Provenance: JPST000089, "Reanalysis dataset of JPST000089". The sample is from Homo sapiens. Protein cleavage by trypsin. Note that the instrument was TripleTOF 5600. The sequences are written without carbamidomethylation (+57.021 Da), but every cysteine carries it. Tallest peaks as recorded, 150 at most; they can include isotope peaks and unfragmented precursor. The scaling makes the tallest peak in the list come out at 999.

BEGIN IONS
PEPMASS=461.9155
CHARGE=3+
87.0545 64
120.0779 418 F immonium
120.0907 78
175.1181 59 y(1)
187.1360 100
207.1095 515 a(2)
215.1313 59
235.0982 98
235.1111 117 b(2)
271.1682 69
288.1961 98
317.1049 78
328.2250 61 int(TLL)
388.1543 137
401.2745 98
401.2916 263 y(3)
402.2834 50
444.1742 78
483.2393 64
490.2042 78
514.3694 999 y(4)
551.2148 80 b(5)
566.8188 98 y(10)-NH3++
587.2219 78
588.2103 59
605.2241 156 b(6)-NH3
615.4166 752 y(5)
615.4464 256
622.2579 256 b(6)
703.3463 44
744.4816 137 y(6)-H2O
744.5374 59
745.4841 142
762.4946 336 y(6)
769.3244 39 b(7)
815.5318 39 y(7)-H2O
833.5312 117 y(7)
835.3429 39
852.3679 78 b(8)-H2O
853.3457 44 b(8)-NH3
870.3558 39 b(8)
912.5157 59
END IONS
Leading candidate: SFDSNAFTLLLR, probability 0.99
Molecular formula: C63H98N16O19; Mass error: +3.8 ppm; Taxon: Homo sapiens; Precursor neutral mass: 1382.725 Da